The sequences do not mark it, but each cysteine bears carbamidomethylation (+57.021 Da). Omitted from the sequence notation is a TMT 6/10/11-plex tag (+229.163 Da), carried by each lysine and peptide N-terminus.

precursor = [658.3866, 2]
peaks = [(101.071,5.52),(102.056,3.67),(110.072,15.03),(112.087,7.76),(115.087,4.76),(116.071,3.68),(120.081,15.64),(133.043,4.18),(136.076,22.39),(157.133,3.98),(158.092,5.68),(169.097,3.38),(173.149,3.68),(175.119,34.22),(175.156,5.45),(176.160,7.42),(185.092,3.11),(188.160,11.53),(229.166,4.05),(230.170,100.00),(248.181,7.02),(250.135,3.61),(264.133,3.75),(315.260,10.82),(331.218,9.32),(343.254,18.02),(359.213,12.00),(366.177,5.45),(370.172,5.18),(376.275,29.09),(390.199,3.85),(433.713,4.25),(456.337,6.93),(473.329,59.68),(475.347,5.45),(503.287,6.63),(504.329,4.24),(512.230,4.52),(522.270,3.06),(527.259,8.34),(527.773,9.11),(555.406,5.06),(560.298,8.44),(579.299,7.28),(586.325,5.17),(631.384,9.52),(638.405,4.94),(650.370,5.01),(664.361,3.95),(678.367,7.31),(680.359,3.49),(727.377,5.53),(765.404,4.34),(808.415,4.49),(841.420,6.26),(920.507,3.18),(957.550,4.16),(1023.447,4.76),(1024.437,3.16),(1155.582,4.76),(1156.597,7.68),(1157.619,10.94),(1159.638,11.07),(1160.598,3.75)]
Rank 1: EYGVYVK
Confidence in the match: confident, 98%
Modified residues: only the fixed ones; Precursor neutral mass: 1314.759 Da; Residues whose order the peaks leave open: none
Annotated peaks:
| m/z | ion |
|---|---|
| 102.06 | imm. E |
| 136.08 | imm. Y |
| 230.17 | tag ion |
| 331.22 | a1 |
| 359.21 | b1 |
| 376.28 | y1 |
| 475.35 | y2 |
| 522.27 | b2 |
| 579.30 | b3 |
| 638.41 | y3 |
| 650.37 | a4 |
| 678.37 | b4 |
| 841.42 | b5 |
| 957.55 | y6 |

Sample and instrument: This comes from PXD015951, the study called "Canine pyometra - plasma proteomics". Origin (species): Canis lupus familiaris. Sample conditions: material: blood plasma. The protease here was trypsin. Instrument = Q Exactive Plus.